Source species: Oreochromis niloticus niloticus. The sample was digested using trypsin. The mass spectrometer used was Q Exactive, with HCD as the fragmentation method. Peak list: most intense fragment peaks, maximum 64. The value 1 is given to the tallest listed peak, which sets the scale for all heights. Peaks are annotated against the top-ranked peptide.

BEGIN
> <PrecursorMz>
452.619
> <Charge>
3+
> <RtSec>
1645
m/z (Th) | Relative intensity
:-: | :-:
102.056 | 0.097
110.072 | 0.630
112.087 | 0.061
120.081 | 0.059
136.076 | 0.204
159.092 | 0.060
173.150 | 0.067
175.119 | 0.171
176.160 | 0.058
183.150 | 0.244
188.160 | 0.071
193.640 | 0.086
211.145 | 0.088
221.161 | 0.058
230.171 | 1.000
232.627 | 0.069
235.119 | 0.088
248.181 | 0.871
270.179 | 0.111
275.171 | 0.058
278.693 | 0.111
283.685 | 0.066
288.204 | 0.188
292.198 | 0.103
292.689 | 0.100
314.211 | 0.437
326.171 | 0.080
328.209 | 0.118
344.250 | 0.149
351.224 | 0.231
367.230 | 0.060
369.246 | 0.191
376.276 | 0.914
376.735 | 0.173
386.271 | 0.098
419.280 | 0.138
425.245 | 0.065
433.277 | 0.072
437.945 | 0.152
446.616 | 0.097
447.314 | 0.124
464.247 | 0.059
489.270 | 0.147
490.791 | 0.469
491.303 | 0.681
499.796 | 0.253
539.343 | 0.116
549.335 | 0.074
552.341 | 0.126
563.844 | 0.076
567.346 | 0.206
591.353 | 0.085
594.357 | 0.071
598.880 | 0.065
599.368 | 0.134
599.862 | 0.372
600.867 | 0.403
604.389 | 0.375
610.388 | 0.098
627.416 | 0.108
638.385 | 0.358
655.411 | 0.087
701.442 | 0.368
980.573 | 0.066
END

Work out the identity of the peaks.
y1: 376.276
y2: 491.303
y3: 604.389
y4: 701.442
y4^2: 351.224
b1: 386.271
b1^2: 193.640
b3^2: 292.689
b4: 655.411
b4^2: 328.209
b5^2: 376.735
b6^2: 433.277
b7: 980.573
b7^2: 490.791
b3-NH3: 567.346
b3-H2O^2: 283.685
b4-NH3: 638.385
a4: 627.416
parent-H2O^3: 446.616
int PLD: 326.171
imm. R-NH3: 112.087
whole tag: 230.171

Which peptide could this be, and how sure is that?
[TMT6plex]-RPTAPLDK[TMT6plex] (confidence 0.99)

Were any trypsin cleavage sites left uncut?
Missed cleavages: none.

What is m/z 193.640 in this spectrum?
The ion b1^2 accounts for m/z 193.640: the first residue (R), charge 2+.

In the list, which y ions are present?
y1, y2, y3 and y4.